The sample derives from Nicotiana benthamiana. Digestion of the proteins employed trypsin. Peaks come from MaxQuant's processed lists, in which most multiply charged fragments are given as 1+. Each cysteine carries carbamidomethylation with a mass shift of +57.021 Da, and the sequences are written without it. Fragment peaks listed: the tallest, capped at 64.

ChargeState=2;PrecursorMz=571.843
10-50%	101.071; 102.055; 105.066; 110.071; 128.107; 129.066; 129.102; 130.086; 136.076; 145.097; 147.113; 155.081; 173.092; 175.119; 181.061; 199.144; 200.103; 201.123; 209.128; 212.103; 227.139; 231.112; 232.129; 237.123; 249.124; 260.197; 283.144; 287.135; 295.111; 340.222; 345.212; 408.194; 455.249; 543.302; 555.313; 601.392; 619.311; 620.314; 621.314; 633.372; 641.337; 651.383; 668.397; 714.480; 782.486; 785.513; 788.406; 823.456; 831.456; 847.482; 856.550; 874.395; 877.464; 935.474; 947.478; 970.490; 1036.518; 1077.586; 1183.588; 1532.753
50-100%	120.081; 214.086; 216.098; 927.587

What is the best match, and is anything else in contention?
SQAAAILVELK
Confidence: 0.99

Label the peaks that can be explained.
101.07: imm. Q
102.06: imm. E
129.10: y1-H2O
130.09: y1-NH3
147.11: y1
216.10: b2
260.20: y2
287.14: b3
601.39: y5
714.48: y6
785.51: y7
856.55: y8
927.59: y9